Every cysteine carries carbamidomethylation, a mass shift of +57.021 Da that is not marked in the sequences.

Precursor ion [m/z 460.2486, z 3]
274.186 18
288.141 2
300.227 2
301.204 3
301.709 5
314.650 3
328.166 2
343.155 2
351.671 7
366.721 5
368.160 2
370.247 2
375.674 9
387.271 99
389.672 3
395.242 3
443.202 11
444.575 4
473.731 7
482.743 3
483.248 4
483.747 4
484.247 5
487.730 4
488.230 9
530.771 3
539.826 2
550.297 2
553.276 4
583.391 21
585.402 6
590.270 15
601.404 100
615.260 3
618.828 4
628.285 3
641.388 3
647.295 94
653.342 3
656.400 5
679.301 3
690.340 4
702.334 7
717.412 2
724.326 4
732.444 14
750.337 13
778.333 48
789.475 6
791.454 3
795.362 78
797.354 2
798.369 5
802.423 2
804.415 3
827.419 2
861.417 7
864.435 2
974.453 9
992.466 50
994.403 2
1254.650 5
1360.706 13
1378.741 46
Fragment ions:
m/z 274.19: y(2)
m/z 387.27: y(3)
m/z 601.40: y(4)
m/z 301.20: y(4)++
m/z 732.44: y(5)
m/z 366.72: y(5)++
m/z 789.48: y(6)
m/z 395.24: y(6)++
m/z 550.30: y(8)++
m/z 618.83: y(9)++
m/z 443.20: b(4)
m/z 590.27: b(5)
m/z 647.30: b(6)
m/z 778.33: b(7)
m/z 389.67: b(7)++
m/z 992.47: b(8)
m/z 553.28: b(9)++
m/z 370.25: y(3)-NH3
m/z 583.39: y(4)-H2O
m/z 974.45: b(8)-H2O
m/z 487.73: b(8)-H2O++
m/z 488.23: b(8)-NH3++
m/z 750.34: a(7)
m/z 368.16: internal YFG
Leading candidate: AAHYFGMK[+86.0368]IVR
Confidence: highly likely, 90%
Could also be: none found
PTMs: hydroxyisobutyrylation on K8
Chemical formula: C64H99N17O15S
Precursor mass error: +0.9 ppm
Matched intensity: 66%
Bonds covered: 8 of 10
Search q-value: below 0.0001
Protein match: Sphingosine-1-phosphate lyase 1 (Sgpl1, Q8R0X7)
Organism: Mus musculus
Precursor neutral mass: 1377.724 Da
Order not shown by the fragments: V10-R11

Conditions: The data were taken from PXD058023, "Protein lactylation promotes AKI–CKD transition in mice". The sample was obtained from Mus musculus. Experimental condition: material: kidney. Peptides were produced with trypsin as the protease. Run on timsTOF Pro. Processing: isotope clusters collapsed and converted to charge 1; other peaks left as measured.